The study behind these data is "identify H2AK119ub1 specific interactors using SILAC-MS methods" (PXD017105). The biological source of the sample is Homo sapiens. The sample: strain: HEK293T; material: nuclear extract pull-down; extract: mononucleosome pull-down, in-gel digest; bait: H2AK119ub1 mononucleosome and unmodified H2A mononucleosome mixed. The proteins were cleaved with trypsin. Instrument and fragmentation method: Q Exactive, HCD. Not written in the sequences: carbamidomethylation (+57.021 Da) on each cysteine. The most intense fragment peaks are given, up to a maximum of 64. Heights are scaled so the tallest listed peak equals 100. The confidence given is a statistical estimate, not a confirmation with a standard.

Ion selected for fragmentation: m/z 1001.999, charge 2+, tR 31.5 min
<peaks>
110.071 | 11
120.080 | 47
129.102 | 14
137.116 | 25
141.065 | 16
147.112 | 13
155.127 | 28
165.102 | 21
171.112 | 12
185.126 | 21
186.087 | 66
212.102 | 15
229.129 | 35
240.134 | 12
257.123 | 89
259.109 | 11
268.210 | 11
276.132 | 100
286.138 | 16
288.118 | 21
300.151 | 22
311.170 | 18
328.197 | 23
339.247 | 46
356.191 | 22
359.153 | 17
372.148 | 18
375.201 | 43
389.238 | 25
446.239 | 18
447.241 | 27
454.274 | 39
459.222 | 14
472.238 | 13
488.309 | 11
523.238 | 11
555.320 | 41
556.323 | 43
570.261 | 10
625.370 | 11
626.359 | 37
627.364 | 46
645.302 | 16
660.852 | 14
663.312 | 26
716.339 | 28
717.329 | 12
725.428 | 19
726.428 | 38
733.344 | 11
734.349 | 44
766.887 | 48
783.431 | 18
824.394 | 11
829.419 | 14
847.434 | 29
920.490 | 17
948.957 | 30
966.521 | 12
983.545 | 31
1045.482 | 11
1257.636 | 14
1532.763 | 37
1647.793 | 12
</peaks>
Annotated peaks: y1 +K (147.112) | y3 +LE (389.238) | y4 +V (488.309) | y5 +H (625.370) | y7 +SA (783.431) | y8 +H (920.490) | y12 2+ (660.852) | y14 +PD (1532.763) | y14 2+ (766.887) | y15 +D (1647.793) | y15 2+ (824.394) | b3 +GGA (186.087) | b4 +A (257.123) | b5 +V (356.191) | y1-H2O (129.102) | a4 (229.129) | a5 (328.197) | AVD internal (286.138) | imm. H (110.071)
Candidates, best first: {"GGAAVDPDSGLE(+14.02)HSAHVLEK": "75%", "GGAAVDPD(+14.02)SGLEHSAHVLEK": "5%"}
Positional isomers that this scan does not fully resolve.
Protein match: Poly [ADP-ribose] polymerase 1 (PARP1, P09874) | Species: Homo sapiens